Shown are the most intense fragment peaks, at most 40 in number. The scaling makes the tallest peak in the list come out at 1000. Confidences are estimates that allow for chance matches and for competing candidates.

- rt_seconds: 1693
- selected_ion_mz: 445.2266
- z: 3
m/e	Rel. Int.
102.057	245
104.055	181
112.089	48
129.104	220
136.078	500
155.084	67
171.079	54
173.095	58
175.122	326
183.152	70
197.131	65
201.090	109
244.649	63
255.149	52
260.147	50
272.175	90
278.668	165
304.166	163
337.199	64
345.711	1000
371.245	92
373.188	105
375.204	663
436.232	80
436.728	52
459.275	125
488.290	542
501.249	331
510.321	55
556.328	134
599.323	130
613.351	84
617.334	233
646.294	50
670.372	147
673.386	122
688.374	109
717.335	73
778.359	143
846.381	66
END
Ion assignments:
102.057  imm(E)
104.055  imm(M)
112.089  imm(R-NH3)
175.122  y(1)
244.649  y(4)++
260.147  b(2)
304.166  y(2)
375.204  y(3)
488.290  y(4)
599.323  y(5)-H2O
617.334  y(5)
646.294  b(5)
688.374  y(6)
717.335  b(6)
846.381  b(7)
Matches:
1) MKQEEAELAER 99%
Precursor error: +17.7 ppm
Cleavages seen: 7 of 10
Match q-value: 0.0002
Species: Carnobacterium divergens
Order not shown by the fragments: M1-K2, Q3-E5

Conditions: Recorded for this sample: material: bacterial cells; medium: meat simulation medium; time: exponential growth phase. The peptides come from proteins digested with trypsin. Note that the data were acquired on Q Exactive HF-X with HCD fragmentation.